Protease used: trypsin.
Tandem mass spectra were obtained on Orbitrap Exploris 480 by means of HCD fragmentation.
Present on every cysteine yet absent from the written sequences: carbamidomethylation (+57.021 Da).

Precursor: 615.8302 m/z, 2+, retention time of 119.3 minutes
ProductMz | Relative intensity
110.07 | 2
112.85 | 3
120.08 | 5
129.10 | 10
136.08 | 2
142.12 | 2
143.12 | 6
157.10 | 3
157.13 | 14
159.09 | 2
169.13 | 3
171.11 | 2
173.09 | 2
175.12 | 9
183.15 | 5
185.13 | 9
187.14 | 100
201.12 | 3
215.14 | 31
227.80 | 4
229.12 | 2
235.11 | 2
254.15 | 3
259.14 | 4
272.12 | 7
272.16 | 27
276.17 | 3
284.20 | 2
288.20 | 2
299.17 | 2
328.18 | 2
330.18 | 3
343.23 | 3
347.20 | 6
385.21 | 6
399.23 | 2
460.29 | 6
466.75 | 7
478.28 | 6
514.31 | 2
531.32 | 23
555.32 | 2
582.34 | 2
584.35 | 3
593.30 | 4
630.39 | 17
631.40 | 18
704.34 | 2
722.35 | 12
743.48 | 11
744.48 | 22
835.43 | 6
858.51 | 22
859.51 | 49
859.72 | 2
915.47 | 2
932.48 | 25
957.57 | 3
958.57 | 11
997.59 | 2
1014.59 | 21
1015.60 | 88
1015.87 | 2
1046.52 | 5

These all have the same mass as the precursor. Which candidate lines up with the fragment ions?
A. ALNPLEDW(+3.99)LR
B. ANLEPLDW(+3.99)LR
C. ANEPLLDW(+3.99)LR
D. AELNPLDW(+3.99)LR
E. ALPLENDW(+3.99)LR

(A)

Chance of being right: 0.90
Annotation:
157.13 a2
159.09 imm W
175.12 y1
185.13 b2
288.20 y2
299.17 b3
466.75 y7++
478.28 y3
593.30 y4
704.34 y5-H2O
722.35 y5
835.43 y6
915.47 y7-NH3
932.48 y7
1046.52 y8